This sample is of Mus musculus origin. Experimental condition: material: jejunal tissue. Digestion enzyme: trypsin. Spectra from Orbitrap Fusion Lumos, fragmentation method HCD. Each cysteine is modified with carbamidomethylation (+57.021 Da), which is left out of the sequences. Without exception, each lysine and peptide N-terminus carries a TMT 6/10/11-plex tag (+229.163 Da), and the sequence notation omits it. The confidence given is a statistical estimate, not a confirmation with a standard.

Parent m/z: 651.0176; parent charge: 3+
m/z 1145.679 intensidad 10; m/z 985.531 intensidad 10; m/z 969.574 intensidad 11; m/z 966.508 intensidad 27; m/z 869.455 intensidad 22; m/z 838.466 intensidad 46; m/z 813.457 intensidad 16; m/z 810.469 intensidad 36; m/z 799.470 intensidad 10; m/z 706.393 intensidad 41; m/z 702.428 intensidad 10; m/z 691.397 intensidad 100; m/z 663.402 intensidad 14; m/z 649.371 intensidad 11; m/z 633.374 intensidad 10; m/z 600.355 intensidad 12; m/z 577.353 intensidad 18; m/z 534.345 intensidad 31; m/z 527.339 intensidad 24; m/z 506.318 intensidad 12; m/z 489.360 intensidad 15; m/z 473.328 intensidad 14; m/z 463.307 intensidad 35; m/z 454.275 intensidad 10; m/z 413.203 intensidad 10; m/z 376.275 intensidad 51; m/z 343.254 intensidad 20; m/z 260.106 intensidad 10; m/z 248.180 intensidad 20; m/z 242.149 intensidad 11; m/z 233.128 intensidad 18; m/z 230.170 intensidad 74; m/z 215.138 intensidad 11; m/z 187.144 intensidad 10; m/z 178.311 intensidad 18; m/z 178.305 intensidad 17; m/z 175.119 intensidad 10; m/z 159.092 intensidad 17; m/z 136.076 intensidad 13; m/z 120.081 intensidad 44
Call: IYANFFPYGDASK
Assignment confidence: almost certain, 99%
Modifications: only the fixed ones | Matched intensity: 67% | Cleavages seen: 12 of 12 | Measured neutral mass: 1950.031 Da | Residues the ladder does not order: none
Labelled peaks: 376.28 is y1 | 463.31 is y2 | 534.35 is y3 | 649.37 is y4 | 706.39 is y5 | 869.46 is y6 | 966.51 is y7 | 343.25 is b1 | 506.32 is b2 | 577.35 is b3 | 691.40 is b4 | 838.47 is b5 | 985.53 is b6 | 663.40 is a4 | 810.47 is a5 | 120.08 is immonium F | 136.08 is immonium Y | 230.17 is intact tag